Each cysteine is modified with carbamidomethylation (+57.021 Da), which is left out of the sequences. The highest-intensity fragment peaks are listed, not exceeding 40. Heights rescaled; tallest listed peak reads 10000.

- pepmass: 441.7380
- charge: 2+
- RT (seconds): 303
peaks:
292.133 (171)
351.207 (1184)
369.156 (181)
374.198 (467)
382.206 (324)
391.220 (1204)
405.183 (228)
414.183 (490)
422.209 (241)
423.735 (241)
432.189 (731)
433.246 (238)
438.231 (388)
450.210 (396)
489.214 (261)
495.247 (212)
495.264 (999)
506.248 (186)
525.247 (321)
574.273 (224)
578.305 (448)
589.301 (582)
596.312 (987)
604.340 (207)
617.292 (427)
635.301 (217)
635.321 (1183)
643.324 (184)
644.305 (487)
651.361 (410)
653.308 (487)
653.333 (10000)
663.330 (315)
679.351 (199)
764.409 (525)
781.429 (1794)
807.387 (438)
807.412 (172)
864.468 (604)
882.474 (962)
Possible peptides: {"TKGTGSFGK": "very high, 99%"}
Calculated monoisotopic mass: 881.4607 Da | Bond coverage: 6 of 8 | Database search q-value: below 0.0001 | Precursor neutral mass: 881.461 Da
Peak identities: 292.13 = int. GSF, 351.21 = y3, 391.22 = y8 2+, 495.26 = y5, 578.31 = y6-H2O, 596.31 = y6, 635.32 = y7-H2O, 653.33 = y7, 679.35 = b7, 764.41 = y8-NH3, 781.43 = y8, 882.47 = parent

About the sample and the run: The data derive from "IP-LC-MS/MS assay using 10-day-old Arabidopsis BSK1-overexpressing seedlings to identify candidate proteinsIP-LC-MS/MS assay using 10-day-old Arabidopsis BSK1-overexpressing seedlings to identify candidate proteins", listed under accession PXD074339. Sample organism: Arabidopsis thaliana. The study seeks proteins that interact with the kinase BSK1 in Arabidopsis. The sample: material: seedlings; time: 10 days; extract: anti-GFP immunoprecipitation. Proteins were subjected to digestion with trypsin. The instrument was timsTOF Pro, and the fragmentation method was CID.